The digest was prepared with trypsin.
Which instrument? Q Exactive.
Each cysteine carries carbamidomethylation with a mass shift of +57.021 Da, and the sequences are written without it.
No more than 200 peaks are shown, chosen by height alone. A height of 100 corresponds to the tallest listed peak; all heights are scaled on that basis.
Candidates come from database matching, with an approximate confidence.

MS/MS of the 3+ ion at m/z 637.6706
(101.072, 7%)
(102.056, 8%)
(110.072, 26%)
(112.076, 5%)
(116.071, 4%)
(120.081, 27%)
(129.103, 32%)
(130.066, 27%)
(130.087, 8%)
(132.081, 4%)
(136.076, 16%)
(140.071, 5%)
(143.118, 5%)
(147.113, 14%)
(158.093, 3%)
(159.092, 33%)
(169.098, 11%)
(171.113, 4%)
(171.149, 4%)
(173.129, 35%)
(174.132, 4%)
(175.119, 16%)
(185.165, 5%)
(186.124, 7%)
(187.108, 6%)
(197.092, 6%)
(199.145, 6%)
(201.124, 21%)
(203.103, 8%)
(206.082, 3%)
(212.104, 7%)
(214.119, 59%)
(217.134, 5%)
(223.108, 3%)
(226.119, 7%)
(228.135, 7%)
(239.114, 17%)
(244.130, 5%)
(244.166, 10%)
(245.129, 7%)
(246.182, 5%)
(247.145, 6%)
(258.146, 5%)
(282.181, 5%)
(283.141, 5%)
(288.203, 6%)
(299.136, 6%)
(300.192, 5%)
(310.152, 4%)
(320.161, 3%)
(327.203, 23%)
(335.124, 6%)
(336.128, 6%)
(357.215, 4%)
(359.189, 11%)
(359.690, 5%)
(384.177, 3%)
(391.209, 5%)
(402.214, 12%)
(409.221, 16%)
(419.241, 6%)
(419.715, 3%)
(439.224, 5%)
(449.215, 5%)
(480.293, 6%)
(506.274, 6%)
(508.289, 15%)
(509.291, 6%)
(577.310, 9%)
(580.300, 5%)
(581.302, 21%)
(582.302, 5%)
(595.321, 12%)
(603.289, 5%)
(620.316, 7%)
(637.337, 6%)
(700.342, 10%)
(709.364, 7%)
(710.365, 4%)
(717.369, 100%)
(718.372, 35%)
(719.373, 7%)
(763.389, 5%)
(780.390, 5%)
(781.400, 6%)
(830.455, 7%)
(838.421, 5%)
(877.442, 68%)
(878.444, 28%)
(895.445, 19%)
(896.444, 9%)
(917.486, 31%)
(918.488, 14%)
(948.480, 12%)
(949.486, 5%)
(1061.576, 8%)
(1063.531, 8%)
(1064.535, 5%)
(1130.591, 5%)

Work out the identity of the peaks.
- 110.072: Imm-H
- 120.081: Imm-F
- 143.118: internal AV-CO
- 158.093: y1-NH3
- 159.092: Imm-W
- 169.098: internal VS-H2O
- 171.113: internal AV
- 171.149: internal VV-CO
- 173.129: internal SI-CO
- 174.132: internal SI-CO isotope
- 175.119: y1
- 187.108: internal VS
- 199.145: internal VV
- 201.124: internal SI
- 212.104: internal PN
- 226.119: internal GVS-H2O
- 239.114: b2
- 244.130: internal GVS
- 245.129: y4-NH3²⁺
- 282.181: internal VSI-H2O
- 299.136: internal PNS
- 300.192: internal VSI
- 310.152: b3
- 357.215: internal AVVS
- 359.189: y6²⁺
- 359.690: y6²⁺ isotope
- 402.214: y3-NH3
- 409.221: b4
- 419.241: y3
- 419.715: b8²⁺
- 439.224: b9-H2O²⁺
- 480.293: a5
- 506.274: y4
- 508.289: b5
- 509.291: b5 isotope
- 577.310: b6-H2O
- 595.321: b6
- 603.289: y5-NH3
- 620.316: y5
- 700.342: y6-NH3
- 717.369: y6
- 718.372: y6 isotope
- 719.373: y6 2nd isotope
- 763.389: b7-H2O
- 781.400: b7
- 830.455: y7
- 838.421: b8
- 895.445: b9
- 896.444: b9 isotope
- 917.486: y8
- 918.488: y8 isotope
- 1063.531: b11-H2O
- 1064.535: b11-H2O isotope
- 1130.591: y11

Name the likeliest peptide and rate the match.
HTAVVSWGGVSIPNSPFR
ID confidence: high
Could also be: nothing close
Apparently also in the isolation window: VNLAPFSEELR, 2+, precursor 637.84. Ions: b2 214.119, y2 288.203, b3 327.203, y6 780.390, y7 877.442, y8 948.480